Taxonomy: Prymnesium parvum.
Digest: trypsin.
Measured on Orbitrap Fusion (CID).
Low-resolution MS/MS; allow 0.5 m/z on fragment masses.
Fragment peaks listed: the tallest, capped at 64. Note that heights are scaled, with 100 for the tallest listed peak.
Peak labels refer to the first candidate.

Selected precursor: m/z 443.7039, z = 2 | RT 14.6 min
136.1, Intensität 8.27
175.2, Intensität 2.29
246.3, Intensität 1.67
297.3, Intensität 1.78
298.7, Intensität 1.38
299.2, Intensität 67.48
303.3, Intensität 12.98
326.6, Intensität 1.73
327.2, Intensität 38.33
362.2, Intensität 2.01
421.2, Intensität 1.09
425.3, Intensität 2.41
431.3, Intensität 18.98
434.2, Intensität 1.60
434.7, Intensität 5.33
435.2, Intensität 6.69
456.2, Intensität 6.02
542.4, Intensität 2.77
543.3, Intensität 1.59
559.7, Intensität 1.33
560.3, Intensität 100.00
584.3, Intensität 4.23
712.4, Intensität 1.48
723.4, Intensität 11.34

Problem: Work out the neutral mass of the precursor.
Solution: 885.393 Da, found by subtracting 1.00728 from the m/z and multiplying the difference by 2.

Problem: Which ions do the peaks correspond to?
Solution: [(175.2, "y1 +R"), (246.3, "y2 +A"), (303.3, "y3 +G"), (431.3, "y4 +Q"), (560.3, "y5 +E"), (723.4, "y6 +Y"), (362.2, "y6++"), (327.2, "b2 +YY"), (456.2, "b3 +E"), (584.3, "b4 +Q"), (712.4, "b6 +GA"), (542.4, "y5-H2O"), (299.2, "a2"), (434.7, "precursor-H2O++")]

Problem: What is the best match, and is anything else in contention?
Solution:
- YYEQGAR [99%]

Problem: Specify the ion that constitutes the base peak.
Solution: m/z 560.3 = y5; the last 5 residues (EQGAR), charge 1+.

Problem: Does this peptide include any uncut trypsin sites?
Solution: The peptide contains none.

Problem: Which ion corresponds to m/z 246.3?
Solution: The ion y2 accounts for m/z 246.3: the last 2 residues (AR), charge 1+.

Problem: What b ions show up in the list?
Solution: b2, b3, b4 and b6.